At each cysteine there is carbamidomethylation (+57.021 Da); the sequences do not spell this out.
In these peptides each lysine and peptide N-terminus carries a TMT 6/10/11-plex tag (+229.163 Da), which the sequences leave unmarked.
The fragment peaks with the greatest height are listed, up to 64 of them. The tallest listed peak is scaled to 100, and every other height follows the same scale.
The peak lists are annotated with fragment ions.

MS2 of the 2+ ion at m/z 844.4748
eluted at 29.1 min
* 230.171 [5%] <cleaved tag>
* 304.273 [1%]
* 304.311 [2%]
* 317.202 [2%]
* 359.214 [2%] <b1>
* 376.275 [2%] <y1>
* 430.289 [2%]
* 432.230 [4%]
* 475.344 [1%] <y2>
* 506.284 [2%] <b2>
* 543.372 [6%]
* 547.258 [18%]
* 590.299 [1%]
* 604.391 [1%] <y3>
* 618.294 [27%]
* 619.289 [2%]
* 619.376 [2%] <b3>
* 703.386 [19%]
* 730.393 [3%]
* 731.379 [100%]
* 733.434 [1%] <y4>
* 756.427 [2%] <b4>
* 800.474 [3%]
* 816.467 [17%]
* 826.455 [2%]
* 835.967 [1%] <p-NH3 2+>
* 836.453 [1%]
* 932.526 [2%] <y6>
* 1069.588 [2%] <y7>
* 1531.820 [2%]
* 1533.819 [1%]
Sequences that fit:
1. EFLHAQEEVK (very likely)
Monoisotopic mass: 1686.9347 Da
Mass error: +0.2 ppm
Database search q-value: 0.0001
From protein: 26S proteasome regulatory subunit 6B (Psmc4, Q63570)
Species: Rattus norvegicus
Observed mass: 1686.935 Da
Order not shown by the fragments: A5-Q6

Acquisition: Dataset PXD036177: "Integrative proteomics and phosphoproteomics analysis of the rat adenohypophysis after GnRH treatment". Derived from Rattus norvegicus. Recorded for this sample: material: adenohypophysis; multiplexed conditions: negative control and GnRH (gonadorelin) treated. Digestion protease: trypsin. MS/MS on Q Exactive HF, fragmentation by HCD.